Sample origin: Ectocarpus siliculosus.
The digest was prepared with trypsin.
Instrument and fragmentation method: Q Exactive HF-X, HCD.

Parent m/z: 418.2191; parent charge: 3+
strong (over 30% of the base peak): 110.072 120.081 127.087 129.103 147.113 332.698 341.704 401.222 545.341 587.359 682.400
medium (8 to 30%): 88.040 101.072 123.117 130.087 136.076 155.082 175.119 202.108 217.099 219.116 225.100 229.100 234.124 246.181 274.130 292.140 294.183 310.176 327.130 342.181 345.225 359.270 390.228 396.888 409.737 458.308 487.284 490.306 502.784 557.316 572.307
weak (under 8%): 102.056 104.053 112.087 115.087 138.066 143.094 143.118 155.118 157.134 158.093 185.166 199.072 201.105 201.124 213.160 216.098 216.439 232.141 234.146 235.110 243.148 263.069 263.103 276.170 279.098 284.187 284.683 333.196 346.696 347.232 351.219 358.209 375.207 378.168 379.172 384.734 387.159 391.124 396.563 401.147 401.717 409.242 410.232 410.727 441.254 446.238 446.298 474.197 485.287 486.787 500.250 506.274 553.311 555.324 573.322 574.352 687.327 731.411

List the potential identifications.
1. M[Oxidation]DQFKPMLVK, 0.99

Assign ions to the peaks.
  88.04 Imm-D
  101.07 Imm-Q
  104.05 Imm-M
  120.08 Imm-F
  129.10 y1-H2O
  130.09 y1-NH3
  147.11 y1
  199.07 b2-CH4SO
  246.18 y2
  263.07 b2
  294.18 y5(2+)
  327.13 b3-CH4SO
  359.27 y3
  391.12 b3
  396.89 precursor-CH4SO(3+)
  441.25 internal PMLV
  474.20 b4-CH4SO
  487.28 y8-NH3(2+)
  490.31 y4
  553.31 y9(2+)
  587.36 y5